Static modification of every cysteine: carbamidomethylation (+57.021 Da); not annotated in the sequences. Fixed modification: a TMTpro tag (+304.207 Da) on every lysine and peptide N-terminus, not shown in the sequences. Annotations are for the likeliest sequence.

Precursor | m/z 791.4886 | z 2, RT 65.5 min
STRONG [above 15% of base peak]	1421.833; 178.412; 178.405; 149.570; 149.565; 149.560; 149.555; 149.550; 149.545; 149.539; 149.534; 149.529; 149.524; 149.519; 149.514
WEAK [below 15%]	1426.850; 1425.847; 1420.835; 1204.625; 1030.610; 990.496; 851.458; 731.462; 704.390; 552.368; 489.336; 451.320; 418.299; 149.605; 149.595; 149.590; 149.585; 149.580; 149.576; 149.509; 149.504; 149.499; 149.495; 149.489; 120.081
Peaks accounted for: b1 (418.30), y2 (552.37), b7 (1030.61), b4 (731.46), b2 (489.34), y1 (451.32)
Top hit: LALELADTK [highly likely]
Molecular formula: C59[13C]14H126N12[15N]4O21 | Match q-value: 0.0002 | Source protein: Progesterone-induced-blocking factor 1 (PIBF1, Q8WXW3) | Observed mass: 1580.963 Da

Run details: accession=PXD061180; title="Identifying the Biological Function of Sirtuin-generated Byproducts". Organism(s): Homo sapiens. Recorded for this sample: strain: HCT116; material: cell lysate; extract: soluble fraction after 48-58 °C heat gradient; multiplexed treatments: water control, O-acetyl-ADP-ribose, ADP-ribose, nicotinamide, NAD, AMP (1 mM each). The digest was prepared with trypsin. Acquisition: HCD on Orbitrap Fusion Lumos.